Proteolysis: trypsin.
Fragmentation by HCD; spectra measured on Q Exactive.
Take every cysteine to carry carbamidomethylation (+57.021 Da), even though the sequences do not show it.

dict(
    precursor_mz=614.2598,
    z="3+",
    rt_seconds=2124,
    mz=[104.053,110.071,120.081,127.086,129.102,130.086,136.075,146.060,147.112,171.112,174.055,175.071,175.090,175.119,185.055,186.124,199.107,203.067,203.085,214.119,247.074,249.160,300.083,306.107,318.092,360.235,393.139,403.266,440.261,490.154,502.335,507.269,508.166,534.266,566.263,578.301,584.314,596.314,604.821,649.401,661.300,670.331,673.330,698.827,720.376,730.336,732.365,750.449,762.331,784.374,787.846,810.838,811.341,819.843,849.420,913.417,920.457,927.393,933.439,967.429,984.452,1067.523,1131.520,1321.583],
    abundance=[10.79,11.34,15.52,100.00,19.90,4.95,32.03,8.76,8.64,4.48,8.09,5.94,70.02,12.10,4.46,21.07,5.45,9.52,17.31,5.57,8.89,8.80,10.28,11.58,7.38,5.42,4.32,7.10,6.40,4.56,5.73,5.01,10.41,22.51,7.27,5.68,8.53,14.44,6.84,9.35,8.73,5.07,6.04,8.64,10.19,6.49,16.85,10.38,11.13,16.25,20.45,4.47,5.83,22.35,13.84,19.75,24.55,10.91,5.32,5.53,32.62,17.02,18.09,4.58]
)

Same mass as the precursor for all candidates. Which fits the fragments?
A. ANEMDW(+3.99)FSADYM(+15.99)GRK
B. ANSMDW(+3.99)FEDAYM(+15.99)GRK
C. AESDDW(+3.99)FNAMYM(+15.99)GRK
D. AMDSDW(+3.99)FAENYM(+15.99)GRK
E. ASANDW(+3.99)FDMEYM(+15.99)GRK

Best fit: D
For the b and y ions, the match counts are 4 for A, 4 for B, 4 for C, 14 for D and 4 for E.

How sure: 0.90
Assigned peaks: 104.053 is imm M | 120.081 is imm F | 129.102 is y1-H2O | 130.086 is y1-NH3 | 136.075 is imm Y | 147.112 is y1 | 175.090 is a2 | 203.085 is b2 | 300.083 is int. DSD-H2O | 318.092 is int. DSD | 360.235 is y3 | 393.139 is int. SDW(+3.99) | 507.269 is y4 | 508.166 is int. DSDW(+3.99) | 534.266 is y9-CH4SO++ | 566.263 is y9++ | 661.300 is y10++ | 670.331 is y5 | 720.376 is y6-CH4SO | 730.336 is y12-CH4SO++ | 762.331 is y12++ | 784.374 is y6 | 787.846 is y13-CH4SO++ | 810.838 is y13-H2O++ | 811.341 is y13-H2O++ iso1 | 819.843 is y13++ | 849.420 is y7-CH4SO | 913.417 is y7 | 920.457 is y8-CH4SO | 967.429 is y8-NH3 | 984.452 is y8 | 1067.523 is y9-CH4SO | 1131.520 is y9 | 1321.583 is y10